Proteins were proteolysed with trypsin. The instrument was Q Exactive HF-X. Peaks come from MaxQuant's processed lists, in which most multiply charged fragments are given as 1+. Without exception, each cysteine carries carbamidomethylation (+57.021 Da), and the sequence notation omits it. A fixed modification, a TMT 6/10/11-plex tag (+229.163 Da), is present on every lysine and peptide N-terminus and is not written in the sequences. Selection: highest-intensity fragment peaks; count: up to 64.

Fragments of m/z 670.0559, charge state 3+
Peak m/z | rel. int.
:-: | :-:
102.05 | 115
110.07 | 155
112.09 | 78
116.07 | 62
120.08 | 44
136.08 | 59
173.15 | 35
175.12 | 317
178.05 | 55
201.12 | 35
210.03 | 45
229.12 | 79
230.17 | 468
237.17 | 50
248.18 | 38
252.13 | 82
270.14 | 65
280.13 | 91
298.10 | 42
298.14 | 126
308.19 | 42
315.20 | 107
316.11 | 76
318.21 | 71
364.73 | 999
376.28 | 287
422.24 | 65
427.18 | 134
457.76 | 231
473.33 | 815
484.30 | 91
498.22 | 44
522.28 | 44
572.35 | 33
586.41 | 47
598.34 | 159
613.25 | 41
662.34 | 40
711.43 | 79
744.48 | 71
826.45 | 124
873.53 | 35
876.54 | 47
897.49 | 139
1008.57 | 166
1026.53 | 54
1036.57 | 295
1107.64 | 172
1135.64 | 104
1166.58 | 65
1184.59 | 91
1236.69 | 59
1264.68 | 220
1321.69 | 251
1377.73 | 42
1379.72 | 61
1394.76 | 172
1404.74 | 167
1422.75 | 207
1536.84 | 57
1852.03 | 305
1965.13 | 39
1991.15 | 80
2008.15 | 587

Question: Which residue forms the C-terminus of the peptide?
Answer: Lysine, written K.

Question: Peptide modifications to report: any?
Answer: No.

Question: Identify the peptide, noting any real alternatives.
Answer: MKGTCVEGTIPK
Reliability: 99%

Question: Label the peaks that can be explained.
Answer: {"Imm-E": 102.05, "tag ion": 230.17, "y2 2+": 237.17, "y1": 376.28, "y2": 473.33, "y3": 586.41, "y5": 744.48, "y6": 873.53, "b4": 876.54, "a5": 1008.57, "b5": 1036.57, "a6": 1107.64, "b6": 1135.64, "a7": 1236.69, "b7": 1264.68, "a9": 1394.76, "b9-H2O": 1404.74, "b9": 1422.75, "precursor": 2008.15}

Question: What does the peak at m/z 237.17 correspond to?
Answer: At m/z 237.17 the ion is y2 2+, which denotes the last 2 residues (PK), charge 2+.

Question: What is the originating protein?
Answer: Ubiquitin carboxyl-terminal hydrolase 7 (USP7, Q93009), residues 311 to 322.

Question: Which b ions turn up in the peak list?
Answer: b4, b5, b6, b7 and b9.